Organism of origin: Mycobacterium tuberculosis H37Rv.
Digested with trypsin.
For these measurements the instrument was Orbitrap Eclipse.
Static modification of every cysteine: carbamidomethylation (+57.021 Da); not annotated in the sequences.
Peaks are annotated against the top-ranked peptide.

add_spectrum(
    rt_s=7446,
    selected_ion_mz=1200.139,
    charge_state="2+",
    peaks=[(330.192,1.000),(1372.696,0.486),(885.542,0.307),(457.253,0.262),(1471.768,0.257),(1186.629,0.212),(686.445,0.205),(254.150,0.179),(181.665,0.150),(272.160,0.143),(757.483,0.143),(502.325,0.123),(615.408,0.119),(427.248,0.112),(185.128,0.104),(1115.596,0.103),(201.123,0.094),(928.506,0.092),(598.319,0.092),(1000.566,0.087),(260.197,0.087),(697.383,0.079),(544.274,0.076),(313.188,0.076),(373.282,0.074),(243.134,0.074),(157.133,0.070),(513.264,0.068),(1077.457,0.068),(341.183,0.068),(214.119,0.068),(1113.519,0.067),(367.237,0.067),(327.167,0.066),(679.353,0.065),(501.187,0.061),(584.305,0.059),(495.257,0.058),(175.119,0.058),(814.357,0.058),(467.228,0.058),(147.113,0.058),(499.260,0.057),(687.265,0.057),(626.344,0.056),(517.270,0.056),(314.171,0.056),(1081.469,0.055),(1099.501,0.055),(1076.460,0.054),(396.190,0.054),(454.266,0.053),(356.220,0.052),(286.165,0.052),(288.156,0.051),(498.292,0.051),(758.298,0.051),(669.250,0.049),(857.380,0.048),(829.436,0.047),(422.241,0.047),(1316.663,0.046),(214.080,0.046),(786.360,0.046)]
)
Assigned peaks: 147.11 (y1), 260.20 (y2), 373.28 (y3), 502.33 (y4), 615.41 (y5), 686.45 (y6), 757.48 (y7), 885.54 (y9), 1000.57 (y10), 1115.60 (y11), 1186.63 (y12), 1372.70 (y14), 1471.77 (y15), 185.13 (b2), 272.16 (b3), 829.44 (b9), 928.51 (b10), 254.15 (b3-H2O), 367.24 (b4-H2O), 454.27 (b5-H2O), 598.32 (b7-H2O), 697.38 (b8-H2O), 157.13 (a2), 201.12 (internal LS), 214.12 (internal VN), 243.13 (internal LE), 288.16 (internal SLS), 313.19 (internal VNV), 314.17 (internal ALE), 356.22 (internal LEL)
Possible identities:
* ALSLSGSVNVVGEADDGAAALELIK	firm, 99%
Mods: none | Molecular formula: C103H175N27O38 | Calculated mass: 2398.2591 Da | Explained intensity: 53% | Backbone bonds with an ion: 16 of 24 | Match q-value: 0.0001 | Protein: Probable transcriptional regulatory protein NarL (narL, P9WGM5) | Measured neutral mass: 2398.263 Da | Order not fixed by the main ion series: A1-L2, L4-N9, G12-E13, G17-A18